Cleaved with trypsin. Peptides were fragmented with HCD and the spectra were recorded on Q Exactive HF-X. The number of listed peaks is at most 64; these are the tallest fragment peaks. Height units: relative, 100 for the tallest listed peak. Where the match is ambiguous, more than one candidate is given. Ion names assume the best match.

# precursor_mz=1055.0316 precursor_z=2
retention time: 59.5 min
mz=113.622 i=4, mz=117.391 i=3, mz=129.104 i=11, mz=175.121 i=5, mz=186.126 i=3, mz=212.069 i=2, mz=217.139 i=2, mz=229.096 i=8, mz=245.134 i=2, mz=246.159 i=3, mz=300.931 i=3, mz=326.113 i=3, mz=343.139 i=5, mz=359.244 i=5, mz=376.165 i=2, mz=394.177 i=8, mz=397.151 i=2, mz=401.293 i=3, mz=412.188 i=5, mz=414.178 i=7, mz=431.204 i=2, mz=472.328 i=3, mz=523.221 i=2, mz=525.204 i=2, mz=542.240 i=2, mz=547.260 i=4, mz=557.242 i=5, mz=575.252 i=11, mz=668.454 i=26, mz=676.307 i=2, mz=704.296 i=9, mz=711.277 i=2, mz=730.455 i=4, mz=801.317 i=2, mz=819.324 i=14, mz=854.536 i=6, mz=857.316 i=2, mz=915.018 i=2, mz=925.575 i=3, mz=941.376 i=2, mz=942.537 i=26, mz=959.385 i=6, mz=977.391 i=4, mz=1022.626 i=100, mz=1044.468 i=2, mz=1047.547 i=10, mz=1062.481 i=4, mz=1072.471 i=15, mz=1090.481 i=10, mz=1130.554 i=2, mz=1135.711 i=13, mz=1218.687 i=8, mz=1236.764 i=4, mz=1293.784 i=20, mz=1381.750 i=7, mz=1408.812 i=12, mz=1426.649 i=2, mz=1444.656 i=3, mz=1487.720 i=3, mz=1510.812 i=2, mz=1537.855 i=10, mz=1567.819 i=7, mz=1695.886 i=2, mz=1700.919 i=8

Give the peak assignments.
175.121 -> y1, 401.293 -> y3, 730.455 -> y6, 942.537 -> y8, 1218.687 -> y10, 1381.750 -> y11, 1567.819 -> y13, 1695.886 -> y14, 229.096 -> b2, 343.139 -> b3, 414.178 -> b4, 542.240 -> b5, 212.069 -> b2-NH3, 326.113 -> b3-NH3, 397.151 -> b4-NH3, 711.277 -> b7-NH3

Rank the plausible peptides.
NNNAQGEYYLPDTLDILR - 0.99

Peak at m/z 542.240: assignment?
m/z 542.240 is assigned as b5, that is, the first 5 residues (NNNAQ), charge 1+.